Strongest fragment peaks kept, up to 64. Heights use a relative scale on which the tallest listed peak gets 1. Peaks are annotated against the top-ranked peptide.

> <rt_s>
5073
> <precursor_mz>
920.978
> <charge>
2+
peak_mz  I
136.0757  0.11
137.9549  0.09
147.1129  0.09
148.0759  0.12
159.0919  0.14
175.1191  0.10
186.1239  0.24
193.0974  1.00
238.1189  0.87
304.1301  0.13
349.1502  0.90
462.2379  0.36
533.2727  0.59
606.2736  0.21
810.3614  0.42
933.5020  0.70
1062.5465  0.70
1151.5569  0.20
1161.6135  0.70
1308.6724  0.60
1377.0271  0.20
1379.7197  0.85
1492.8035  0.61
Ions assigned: 175.1191 = y1, 933.5020 = y9, 1062.5465 = y10, 1161.6135 = y11, 1308.6724 = y12, 1379.7197 = y13, 1492.8035 = y14, 349.1502 = b2, 462.2379 = b3, 533.2727 = b4, 193.0974 = a1, 136.0757 = imm. Y
Best candidate: (+57.02)-YQIAFVEGTASLEISR
Reliability: less likely
Observed mass: 1839.941 Da

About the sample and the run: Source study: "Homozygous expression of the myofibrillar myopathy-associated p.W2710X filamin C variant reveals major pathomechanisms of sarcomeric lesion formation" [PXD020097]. Species: Mus musculus. Sample details: material: soleus muscle fiber sarcoplasm, laser-microdissected; extract: tryptic digest. Digest: trypsin. Run on Q Exactive.